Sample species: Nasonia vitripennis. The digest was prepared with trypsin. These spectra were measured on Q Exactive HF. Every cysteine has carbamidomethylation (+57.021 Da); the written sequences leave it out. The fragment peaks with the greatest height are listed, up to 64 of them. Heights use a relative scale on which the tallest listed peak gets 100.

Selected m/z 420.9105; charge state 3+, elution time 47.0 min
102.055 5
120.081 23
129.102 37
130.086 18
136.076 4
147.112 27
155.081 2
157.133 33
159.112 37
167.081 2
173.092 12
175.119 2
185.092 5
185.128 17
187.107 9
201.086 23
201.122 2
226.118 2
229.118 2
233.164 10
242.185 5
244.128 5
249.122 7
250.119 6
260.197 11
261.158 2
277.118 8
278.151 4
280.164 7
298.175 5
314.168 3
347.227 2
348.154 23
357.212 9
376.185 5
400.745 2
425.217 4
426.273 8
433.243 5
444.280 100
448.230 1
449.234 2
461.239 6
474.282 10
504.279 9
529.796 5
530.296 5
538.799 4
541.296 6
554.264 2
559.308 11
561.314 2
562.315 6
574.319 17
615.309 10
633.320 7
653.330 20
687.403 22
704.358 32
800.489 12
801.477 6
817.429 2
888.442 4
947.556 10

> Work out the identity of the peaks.
102.055 (imm. E), 120.081 (imm. F), 129.102 (y1-H2O), 130.086 (y1-NH3), 147.112 (y1), 157.133 (a2), 167.081 (int(PS-H2O)), 173.092 (int(AE-CO)), 185.092 (int(PS)), 185.128 (b2), 201.086 (int(AE)), 201.122 (int(SI)), 233.164 (int(FI-CO)), 242.185 (y2-H2O), 244.128 (int(KD)), 249.122 (int(EF-CO)), 260.197 (y2), 261.158 (int(FI)), 277.118 (int(EF)), 280.164 (int(PSI-H2O)), 298.175 (int(PSI)), 314.168 (b3), 347.227 (y3), 348.154 (int(AEF)), 357.212 (int(IKD)), 400.745 (y7^2), 426.273 (y4-H2O), 433.243 (a4), 444.280 (y4), 449.234 (b8-NH3^2), 461.239 (b4), 474.282 (y8^2), 504.279 (int(FIKD)), 529.796 (y9-H2O^2), 530.296 (y9-NH3^2), 538.799 (y9^2), 541.296 (y5-H2O), 559.308 (y5), 574.319 (b5), 687.403 (y6), 800.489 (y7), 947.556 (y8)

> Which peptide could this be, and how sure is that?
  LAEFIKDPSIK | near certain, 99%

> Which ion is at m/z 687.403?
The peak at m/z 687.403 is assigned to y6, which represents the last 6 residues (KDPSIK), charge 1+.

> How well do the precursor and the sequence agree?
Calculation gives m/z 420.9115, hence an error of -2.3 ppm.